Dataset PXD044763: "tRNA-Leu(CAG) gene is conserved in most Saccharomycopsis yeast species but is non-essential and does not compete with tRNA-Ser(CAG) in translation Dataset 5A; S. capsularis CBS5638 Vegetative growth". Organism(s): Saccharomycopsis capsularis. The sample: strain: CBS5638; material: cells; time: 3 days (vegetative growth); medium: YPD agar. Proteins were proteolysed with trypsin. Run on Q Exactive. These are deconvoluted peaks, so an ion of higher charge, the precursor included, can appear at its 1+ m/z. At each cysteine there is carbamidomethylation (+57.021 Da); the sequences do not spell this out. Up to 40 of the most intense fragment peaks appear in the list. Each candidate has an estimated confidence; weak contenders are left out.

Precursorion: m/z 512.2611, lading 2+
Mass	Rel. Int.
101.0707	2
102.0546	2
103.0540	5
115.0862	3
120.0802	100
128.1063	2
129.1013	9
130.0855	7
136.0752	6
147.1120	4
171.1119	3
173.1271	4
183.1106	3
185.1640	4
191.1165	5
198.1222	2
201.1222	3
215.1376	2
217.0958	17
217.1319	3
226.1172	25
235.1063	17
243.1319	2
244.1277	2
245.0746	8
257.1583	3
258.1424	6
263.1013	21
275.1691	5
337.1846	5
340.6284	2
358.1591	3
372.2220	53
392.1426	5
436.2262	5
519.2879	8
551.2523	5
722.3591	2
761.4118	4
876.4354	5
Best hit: FDELFPQK
Assignment confidence: 99%
Other contenders: none
Modified residues: none
Monoisotopic mass: 1022.5073 Da
Mass error: +0.3 ppm
Explained intensity: 79%
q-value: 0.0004
Protein match: asparagine synthase (glutamine-hydrolyzing) (DASC09_063260, A0AAV5QWQ5)
Measured neutral mass: 1022.508 Da
Stretches of unproven order: none
Fragment ions: {"101.07": "imm. Q", "102.05": "imm. E", "120.08": "imm. F", "129.10": "y1-H2O+", "130.09": "y1-NH3+", "147.11": "y1+", "198.12": "internal PQ-CO", "215.14": "internal EL-CO", "226.12": "internal PQ", "235.11": "a2+", "243.13": "internal EL", "245.07": "internal DE", "257.16": "y2-H2O+", "258.14": "y2-NH3+", "263.10": "b2+", "275.17": "y2+", "358.16": "internal DEL", "372.22": "y3+", "392.14": "b3+", "519.29": "y4+", "761.41": "y6+", "876.44": "y7+"}